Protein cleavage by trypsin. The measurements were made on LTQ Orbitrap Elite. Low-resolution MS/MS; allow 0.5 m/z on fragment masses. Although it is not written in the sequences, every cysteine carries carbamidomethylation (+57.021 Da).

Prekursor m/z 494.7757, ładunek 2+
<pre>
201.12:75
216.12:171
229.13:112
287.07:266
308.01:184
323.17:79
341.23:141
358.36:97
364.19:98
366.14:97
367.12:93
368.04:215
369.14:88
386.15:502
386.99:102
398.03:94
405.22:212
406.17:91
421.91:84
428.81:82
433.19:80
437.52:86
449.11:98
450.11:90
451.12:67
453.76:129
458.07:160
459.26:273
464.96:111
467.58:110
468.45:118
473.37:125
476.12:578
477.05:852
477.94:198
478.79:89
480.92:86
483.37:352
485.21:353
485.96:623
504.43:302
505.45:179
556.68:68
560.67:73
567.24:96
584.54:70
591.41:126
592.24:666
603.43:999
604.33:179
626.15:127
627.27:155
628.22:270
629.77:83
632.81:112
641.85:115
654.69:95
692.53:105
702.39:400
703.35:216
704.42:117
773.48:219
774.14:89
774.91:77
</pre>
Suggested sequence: TNAVVVETR (very strong)
PTMs: none
Formula: C41H73N13O15
Precursor error: +2.0 ppm
Bonds covered: 5 of 8
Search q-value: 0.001
Neutral mass: 987.537 Da
Residues the ladder does not order: T1-N2, E7-R9
What each peak is:
* 405.22 = y(3)
* 504.43 = y(4)
* 603.43 = y(5)
* 702.39 = y(6)
* 773.48 = y(7)
* 216.12 = b(2)
* 287.07 = b(3)
* 386.15 = b(4)
* 485.21 = b(5)
* 584.54 = b(6)
* 567.24 = b(6)-NH3
* 485.96 = precursor-H2O(2+)
* 386.99 = b(4) 13C
* 604.33 = y(5) 13C
* 703.35 = y(6) 13C